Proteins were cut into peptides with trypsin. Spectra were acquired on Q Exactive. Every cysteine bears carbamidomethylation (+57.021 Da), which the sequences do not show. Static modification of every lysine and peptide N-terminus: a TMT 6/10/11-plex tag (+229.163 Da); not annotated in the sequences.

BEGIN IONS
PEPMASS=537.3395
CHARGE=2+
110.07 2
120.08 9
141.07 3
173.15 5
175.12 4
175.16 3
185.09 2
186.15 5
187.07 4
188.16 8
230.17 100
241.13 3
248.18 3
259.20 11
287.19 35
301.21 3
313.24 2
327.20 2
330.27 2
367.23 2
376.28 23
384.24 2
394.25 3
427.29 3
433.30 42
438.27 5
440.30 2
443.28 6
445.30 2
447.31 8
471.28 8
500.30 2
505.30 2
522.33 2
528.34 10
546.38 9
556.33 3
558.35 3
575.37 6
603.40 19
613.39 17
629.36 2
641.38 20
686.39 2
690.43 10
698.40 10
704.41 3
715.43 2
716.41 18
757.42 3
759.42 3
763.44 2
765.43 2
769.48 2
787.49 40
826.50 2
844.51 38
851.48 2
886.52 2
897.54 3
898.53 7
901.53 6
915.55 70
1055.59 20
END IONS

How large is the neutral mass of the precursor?
Using (m/z − 1.00728) × 2, the mass is 1072.664 Da.

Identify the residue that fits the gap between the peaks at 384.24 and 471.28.
The match is serine (S): gap 87.04, residue mass 87.03.

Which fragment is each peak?
m/z 230.17: tag ion
m/z 259.20: a1
m/z 287.19: b1
m/z 376.28: y1
m/z 384.24: b2
m/z 394.25: y6 2+
m/z 433.30: y2
m/z 443.28: a3
m/z 471.28: b3
m/z 528.34: parent-H2O 2+
m/z 546.38: y3
m/z 603.40: y4
m/z 613.39: a5
m/z 641.38: b5
m/z 690.43: y5
m/z 698.40: b6
m/z 769.48: y6-H2O
m/z 787.49: y6

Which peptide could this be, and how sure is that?
GPSGIGK
Est. probability: 0.99
Alternatives: none